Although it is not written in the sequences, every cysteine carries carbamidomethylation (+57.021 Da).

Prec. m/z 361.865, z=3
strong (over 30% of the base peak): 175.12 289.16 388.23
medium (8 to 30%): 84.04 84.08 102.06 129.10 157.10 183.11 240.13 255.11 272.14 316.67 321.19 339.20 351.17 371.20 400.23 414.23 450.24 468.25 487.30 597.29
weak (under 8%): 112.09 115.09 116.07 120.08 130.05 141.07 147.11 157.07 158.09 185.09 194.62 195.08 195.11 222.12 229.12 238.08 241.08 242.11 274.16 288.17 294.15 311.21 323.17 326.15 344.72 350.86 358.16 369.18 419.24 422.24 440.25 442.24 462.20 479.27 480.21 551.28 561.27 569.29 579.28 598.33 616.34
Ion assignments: y3 = 388.23, y2 = 289.16, y1 = 175.12, b3 = 339.20, a1 = 84.04, b2 = 240.13, y2-17 = 272.14, b3-18 = 321.19, Imm-E = 102.06, y4 = 487.30, Imm-K-17 = 84.08, b4 = 468.25, b4-18 = 450.24, b5 = 597.29, y3-17 = 371.20, y1-17 = 158.09, b2-18 = 222.12, b5-18 = 579.28, a3 = 311.21, internal-VE = 229.12, Imm-R-17 = 112.09, y5-18 = 598.33, internal-VEE = 358.16, a5 = 569.29, a4 = 440.25, y3^2 = 194.62, y5 = 616.34
Interpretation: [-18.0106]-EKVEEVVNR (confidence 99%)
Molecular formula: C46H78N14O16
Bonds covered: 7 of 8
Observed mass: 1082.573 Da

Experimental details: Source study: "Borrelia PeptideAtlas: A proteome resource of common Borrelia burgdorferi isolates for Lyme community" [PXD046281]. The sample is from Borreliella burgdorferi. Sample details: run type: fraction series; strain: B31-5A4; extract: total proteome, high pH reversed-phase fractionation; fraction: fraction 6.